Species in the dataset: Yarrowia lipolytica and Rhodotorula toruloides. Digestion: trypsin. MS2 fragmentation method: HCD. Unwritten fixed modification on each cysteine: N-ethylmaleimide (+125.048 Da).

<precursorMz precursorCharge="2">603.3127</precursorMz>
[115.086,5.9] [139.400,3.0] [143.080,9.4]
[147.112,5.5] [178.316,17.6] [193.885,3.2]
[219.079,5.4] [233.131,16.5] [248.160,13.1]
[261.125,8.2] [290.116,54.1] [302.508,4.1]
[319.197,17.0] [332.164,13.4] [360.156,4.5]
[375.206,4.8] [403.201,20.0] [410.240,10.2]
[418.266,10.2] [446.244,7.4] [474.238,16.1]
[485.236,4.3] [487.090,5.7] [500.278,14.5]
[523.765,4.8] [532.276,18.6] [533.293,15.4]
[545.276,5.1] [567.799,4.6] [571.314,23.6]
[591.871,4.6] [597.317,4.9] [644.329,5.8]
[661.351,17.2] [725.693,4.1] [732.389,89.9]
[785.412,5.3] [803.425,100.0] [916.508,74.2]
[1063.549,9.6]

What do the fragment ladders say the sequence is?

For the precursor at m/z 603.3127 in charge state 2+, the neutral mass is 1204.611 Da.

y series, read from the C-terminus, starting from water plus a proton (19.018):
y1 147.112: +128.094 = K
y2 248.160: +101.048 = T
y3 319.197: +71.037 = A
y4 418.266: +99.069 = V
y5 533.293: +115.027 = D
y6 661.351: +128.058 = Q
y7 732.389: +71.038 = A
y8 803.425: +71.036 = A
y9 916.508: +113.083 = L/I
y10 1063.549: +147.041 = M(+15.99)
End of the y ladder to MH+: 142.07 = possibly A + A

b series, read from the N-terminus, beginning at a proton (1.007):
b2 143.080: +142.073 = possibly A + A
b3 290.116: +147.036 = M(+15.99)
b4 403.201: +113.085 = L/I
b5 474.238: +71.037 = A
b6 545.276: +71.038 = A

Combined: (142.073 Da)M(+15.99)LAAQDVATK. These steps give only the mass of each gap. L stands for leucine or isoleucine, which have the same mass.

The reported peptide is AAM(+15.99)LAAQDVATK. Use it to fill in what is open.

AA weighs 142.074, for the gap of 142.073.
Calculated mass 1204.612 Da; observed 1204.611 Da.

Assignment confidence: 99%
Ions assigned: 115.086 a2 | 143.080 b2 | 147.112 y1 | 219.079 internal AM(+15.99) | 233.131 internal M(+15.99)L-CO | 248.160 y2 | 261.125 internal M(+15.99)L | 290.116 b3 | 319.197 y3 | 332.164 internal AM(+15.99)L | 375.206 a4 | 403.201 b4 | 410.240 b5-CH4SO | 418.266 y4 | 446.244 a5 | 474.238 b5 | 500.278 y10-CH4SO(2+) | 523.765 y10-NH3(2+) | 532.276 y10(2+) | 533.293 y5 | 545.276 b6 | 567.799 y11(2+) | 571.314 precursor-CH4SO(2+) | 644.329 y6-NH3 | 661.351 y6 | 732.389 y7 | 785.412 y8-H2O | 803.425 y8 | 916.508 y9 | 1063.549 y10